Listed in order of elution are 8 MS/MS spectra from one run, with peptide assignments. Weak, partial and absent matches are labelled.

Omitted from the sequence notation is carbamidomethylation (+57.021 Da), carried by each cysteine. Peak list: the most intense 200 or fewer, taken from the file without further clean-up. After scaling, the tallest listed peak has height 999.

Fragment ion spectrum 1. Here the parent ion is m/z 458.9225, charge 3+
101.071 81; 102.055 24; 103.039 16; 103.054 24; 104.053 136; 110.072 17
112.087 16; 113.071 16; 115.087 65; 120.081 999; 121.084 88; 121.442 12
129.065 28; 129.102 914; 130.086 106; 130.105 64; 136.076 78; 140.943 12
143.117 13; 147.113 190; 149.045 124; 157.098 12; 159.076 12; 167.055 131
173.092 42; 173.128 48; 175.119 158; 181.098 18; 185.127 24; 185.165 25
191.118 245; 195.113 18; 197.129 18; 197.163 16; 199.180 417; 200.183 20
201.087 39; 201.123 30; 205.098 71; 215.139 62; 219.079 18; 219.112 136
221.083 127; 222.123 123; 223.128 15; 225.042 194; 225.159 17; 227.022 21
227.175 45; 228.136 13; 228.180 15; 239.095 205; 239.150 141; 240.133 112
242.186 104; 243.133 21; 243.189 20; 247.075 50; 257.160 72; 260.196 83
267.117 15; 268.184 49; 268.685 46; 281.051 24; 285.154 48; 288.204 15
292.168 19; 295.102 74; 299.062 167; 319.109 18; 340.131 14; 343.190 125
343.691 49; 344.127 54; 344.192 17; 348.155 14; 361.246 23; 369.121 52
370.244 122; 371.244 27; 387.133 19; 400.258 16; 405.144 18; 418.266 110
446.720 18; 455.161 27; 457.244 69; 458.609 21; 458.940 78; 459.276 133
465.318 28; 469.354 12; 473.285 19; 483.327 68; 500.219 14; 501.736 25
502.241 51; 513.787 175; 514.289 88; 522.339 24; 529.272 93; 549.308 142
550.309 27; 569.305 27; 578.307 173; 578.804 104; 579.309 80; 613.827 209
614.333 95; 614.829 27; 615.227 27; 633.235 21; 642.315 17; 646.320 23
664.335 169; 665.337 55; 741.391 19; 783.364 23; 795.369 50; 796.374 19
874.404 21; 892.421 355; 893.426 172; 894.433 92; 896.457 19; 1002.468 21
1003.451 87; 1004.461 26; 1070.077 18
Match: IIKQPMDMGTIK (99%)
Assigned peaks: imm(Q) (101.071), imm(M) (104.053), y1-H2O+ (129.102), y1-NH3+ (130.086), y1-H2O+ isotope (130.105), y1+ (147.113), a2+ (199.180), a2+ isotope (200.183), y4-NH3++ (201.123), b2+ (227.175), b2+ isotope (228.180), y2-H2O+ (242.186), y2-H2O+ isotope (243.189), y2+ (260.196), internal PMD (344.127), y3+ (361.246), internal IKQ (370.244), internal IKQ isotope (371.244), y4-H2O+ (400.258), internal DMGT (405.144), y4+ (418.266), y8++ (446.720), b4-H2O+ (465.318), b4+ (483.327), y9-H2O++ (501.736), y9-NH3++ (502.241), y5+ (549.308), y5+ isotope (550.309), internal PMDMGT (633.235), y6-H2O+ (646.320), y6+ (664.335), y6+ isotope (665.337), y7+ (795.369), y7+ isotope (796.374), y8-H2O+ (874.404), y8+ (892.421), y8+ isotope (893.426), y8+ 2nd isotope (894.433), y9-H2O+ (1002.468), y9-NH3+ (1003.451), y9-NH3+ isotope (1004.461)

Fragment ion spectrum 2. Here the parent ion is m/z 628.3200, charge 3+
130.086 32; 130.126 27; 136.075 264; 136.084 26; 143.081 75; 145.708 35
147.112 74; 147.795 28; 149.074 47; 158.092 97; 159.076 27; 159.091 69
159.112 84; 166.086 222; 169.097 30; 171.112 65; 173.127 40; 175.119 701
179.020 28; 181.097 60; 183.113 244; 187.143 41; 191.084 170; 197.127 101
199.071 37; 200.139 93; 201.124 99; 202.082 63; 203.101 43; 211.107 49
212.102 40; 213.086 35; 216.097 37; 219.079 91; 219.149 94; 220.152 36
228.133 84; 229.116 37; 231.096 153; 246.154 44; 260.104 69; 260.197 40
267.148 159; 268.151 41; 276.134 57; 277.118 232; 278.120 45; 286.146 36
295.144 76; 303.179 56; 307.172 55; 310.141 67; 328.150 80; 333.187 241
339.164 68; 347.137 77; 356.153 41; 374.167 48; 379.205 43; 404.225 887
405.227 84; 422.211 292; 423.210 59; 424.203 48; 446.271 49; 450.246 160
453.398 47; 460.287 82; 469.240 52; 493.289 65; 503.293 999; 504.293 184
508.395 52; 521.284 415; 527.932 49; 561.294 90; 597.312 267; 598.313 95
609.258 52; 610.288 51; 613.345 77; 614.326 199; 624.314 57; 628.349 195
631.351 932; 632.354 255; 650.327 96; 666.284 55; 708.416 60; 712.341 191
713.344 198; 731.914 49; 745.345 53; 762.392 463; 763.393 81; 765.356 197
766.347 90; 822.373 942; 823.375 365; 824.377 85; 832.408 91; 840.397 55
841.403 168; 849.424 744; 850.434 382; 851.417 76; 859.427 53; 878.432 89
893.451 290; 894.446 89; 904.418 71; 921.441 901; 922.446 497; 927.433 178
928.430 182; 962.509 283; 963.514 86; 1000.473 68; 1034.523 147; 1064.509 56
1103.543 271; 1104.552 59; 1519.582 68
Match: [+43.0058]-LQHVEDGVLSMQVASAR (99%)
Assigned peaks: y1-NH3+ (158.092), internal AS (159.076), internal VA (171.112), internal LS-CO (173.127), y1+ (175.119), internal LS-H2O (183.113), internal SM-CO (191.084), internal QV-CO (200.139), internal LS (201.124), internal VE-H2O (211.107), internal SM (219.079), internal QV (228.133), internal VE (229.116), y2+ (246.154), internal MQ (260.104), b2-H2O+ (267.148), b2-H2O+ isotope (268.151), y6-H2O++ (307.172), y3+ (333.187), internal SMQ (347.137), y4+ (404.225), y4+ isotope (405.227), b3+ (422.211), b3+ isotope (423.210), a4+ (493.289), y5+ (503.293), y5+ isotope (504.293), b4+ (521.284), y6-H2O+ (613.345), y6-NH3+ (614.326), y6+ (631.351), y6+ isotope (632.354), b5+ (650.327), y7+ (762.392), y7+ isotope (763.393), b6+ (765.356), b7+ (822.373), b7+ isotope (823.375), b7+ 2nd isotope (824.377), y8+ (849.424), y8+ isotope (850.434), a8+ (893.451), a8+ isotope (894.446), b8-NH3+ (904.418), b8+ (921.441), b8+ isotope (922.446), y9+ (962.509), y9+ isotope (963.514), b9+ (1034.523), b10-H2O+ (1103.543), b10-H2O+ isotope (1104.552)

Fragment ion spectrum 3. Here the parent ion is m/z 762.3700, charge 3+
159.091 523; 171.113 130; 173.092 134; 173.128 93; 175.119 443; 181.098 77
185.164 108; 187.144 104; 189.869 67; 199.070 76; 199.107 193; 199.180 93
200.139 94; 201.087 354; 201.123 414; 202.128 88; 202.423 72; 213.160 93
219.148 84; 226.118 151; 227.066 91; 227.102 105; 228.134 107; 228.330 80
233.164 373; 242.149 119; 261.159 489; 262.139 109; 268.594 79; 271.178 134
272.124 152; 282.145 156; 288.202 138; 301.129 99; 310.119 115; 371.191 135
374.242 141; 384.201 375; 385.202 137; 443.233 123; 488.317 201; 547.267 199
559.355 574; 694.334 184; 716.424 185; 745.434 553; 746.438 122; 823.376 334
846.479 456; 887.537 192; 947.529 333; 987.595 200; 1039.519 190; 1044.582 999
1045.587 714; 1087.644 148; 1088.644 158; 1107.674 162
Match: VFHYFESN[+0.9840]SEPTTWASIIR (70%); else VFHYFESNSEPTTWASIIR isolated at M+1 (30%)
Assigned peaks, taking the likeliest candidate: imm(W) (159.091), internal PT-CO (171.113), internal SI-CO (173.128), y1+ (175.119), internal PT-H2O (181.098), internal PT (199.107), internal SI (201.123), internal SI isotope (202.128), a2+ (219.148), internal EP (227.102), y2-NH3+ (271.178), y2+ (288.202), internal HY (301.129), b3+ (384.201), b3+ isotope (385.202), y4+ (488.317), b4+ (547.267), y5+ (559.355), b5+ (694.334), y6+ (745.434), y6+ isotope (746.438), b6+ (823.376), y7+ (846.479), y8+ (947.529), y9+ (1044.582), y9+ isotope (1045.587)

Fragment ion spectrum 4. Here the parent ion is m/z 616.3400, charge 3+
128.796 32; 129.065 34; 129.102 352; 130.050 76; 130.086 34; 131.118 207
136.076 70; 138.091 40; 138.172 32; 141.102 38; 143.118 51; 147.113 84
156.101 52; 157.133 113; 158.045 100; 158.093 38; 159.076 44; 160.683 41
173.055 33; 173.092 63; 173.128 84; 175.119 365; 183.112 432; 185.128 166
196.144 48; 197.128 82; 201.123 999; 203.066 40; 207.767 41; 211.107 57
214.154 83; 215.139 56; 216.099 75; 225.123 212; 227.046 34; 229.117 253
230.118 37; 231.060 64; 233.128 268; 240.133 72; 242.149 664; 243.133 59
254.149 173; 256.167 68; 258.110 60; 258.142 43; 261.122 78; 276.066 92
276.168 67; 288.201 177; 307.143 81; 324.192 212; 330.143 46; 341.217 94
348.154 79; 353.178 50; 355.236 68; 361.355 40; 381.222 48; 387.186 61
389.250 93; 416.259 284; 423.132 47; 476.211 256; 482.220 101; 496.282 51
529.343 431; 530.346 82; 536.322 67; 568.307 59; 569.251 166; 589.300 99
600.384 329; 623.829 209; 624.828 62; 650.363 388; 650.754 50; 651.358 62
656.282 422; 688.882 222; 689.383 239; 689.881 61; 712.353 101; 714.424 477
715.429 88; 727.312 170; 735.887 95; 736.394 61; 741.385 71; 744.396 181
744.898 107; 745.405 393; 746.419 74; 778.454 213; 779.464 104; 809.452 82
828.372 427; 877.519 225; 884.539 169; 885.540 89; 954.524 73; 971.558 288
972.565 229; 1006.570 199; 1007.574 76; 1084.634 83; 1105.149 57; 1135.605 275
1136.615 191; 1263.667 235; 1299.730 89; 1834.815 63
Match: EVLQLQEEVKNFITR isolated at M+1 (90%)
Assigned peaks: y1-NH3+ (158.093), y1+ (175.119), a2+ (201.123), b2-H2O+ (211.107), b2+ (229.117), y2+ (276.168), b3-H2O+ (324.192), internal VLQ (341.217), internal LQL (355.236), y6-NH3++ (381.222), y3+ (389.250), y4+ (536.322), y9++ (568.307), y10-NH3++ (623.829), y5+ (650.363), y11++ (688.882), y11++ isotope (689.383), y11++ 2nd isotope (689.881), y12-NH3++ (744.396), y12-NH3++ isotope (744.898), y6+ (778.454), y6+ isotope (779.464), y13++ (809.452), y7+ (877.519), y8+ (1006.570), y8+ isotope (1007.574), y9+ (1135.605), y9+ isotope (1136.615), y10+ (1263.667)

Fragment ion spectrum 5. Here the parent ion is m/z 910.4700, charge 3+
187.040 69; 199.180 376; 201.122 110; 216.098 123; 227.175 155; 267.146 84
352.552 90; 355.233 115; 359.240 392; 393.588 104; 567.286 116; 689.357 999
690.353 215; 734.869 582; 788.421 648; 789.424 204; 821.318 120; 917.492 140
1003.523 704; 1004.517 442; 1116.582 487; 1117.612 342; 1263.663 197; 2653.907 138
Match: LLQAADSFKDQTFFLSQVSQDALR isolated at M+1 (90%)
Assigned peaks: a2+ (199.180), internal LS (201.122), internal SQ (216.098), b2+ (227.175), b3+ (355.233), y3+ (359.240), y6+ (689.357), y7+ (788.421), y7+ isotope (789.424), y9+ (1003.523), y10+ (1116.582), y11+ (1263.663)

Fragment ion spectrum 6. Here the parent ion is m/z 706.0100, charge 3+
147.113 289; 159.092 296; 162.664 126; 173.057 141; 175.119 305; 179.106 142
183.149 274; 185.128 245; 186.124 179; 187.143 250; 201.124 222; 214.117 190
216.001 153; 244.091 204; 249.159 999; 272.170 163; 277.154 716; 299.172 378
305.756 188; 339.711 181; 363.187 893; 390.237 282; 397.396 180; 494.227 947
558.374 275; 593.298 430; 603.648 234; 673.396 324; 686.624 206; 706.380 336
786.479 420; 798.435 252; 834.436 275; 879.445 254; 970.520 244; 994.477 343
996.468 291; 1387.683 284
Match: YILAN[+0.9840]VGDQFCQLVMSEK (45%); else YILANVGDQ[+0.9840]FCQLVMSEK (35%); else YILANVGDQFCQLVMSEK isolated at M+1 (5%)
Assigned peaks, taking the likeliest candidate: y1+ (147.113), internal GD (173.057), internal LA (185.128), internal DQ (244.091), a2+ (249.159), b2+ (277.154), y3+ (363.187), b3+ (390.237), y4+ (494.227), y5+ (593.298), y7+ (834.436), y8+ (994.477)

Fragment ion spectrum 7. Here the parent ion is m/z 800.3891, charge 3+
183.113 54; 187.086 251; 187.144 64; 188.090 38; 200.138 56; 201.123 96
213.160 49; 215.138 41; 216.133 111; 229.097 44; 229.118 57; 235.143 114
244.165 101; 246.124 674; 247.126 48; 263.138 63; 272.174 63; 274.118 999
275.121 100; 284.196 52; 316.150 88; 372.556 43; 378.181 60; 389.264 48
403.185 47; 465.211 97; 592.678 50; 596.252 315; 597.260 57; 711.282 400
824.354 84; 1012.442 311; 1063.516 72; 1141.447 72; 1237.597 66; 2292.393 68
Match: SWLSDISKIDLESTIDMSCAK (90%)
Assigned peaks: internal TI-CO (187.144), y2-H2O+ (200.138), y2-NH3+ (201.123), internal TI (215.138), internal SK (216.133), internal DI (229.118), a2+ (246.124), a2+ isotope (247.126), b2+ (274.118), b2+ isotope (275.121), internal LSD (316.150), y3+ (378.181), internal SDIS (403.185), y4+ (465.211), y5+ (596.252), y5+ isotope (597.260), y6+ (711.282), y7+ (824.354), y9+ (1012.442), y19++ (1063.516)

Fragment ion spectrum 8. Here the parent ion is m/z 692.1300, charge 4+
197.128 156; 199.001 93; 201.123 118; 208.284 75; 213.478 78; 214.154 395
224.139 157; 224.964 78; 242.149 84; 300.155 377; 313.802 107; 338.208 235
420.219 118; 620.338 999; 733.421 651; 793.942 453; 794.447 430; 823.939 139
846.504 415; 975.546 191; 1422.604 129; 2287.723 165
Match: QLLADIIQFHPGDTLKEILSLSASR (90%)
Assigned peaks: internal LS (201.123), a2+ (214.154), b2-H2O+ (224.139), b2+ (242.149), internal LAD (300.155), b3-NH3+ (338.208), y4+ (420.219), y6+ (620.338), y7+ (733.421), y15++ (793.942), y15++ isotope (794.447), y8+ (846.504), y9+ (975.546)

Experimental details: Source species: Homo sapiens. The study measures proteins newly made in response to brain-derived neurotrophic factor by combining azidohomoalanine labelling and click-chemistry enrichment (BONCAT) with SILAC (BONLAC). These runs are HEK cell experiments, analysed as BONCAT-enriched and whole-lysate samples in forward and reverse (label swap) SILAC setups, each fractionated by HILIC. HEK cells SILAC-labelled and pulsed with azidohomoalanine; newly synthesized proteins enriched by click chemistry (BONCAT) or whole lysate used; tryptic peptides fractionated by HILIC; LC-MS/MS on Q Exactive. Protein cleavage by trypsin. Dissociation method: HCD.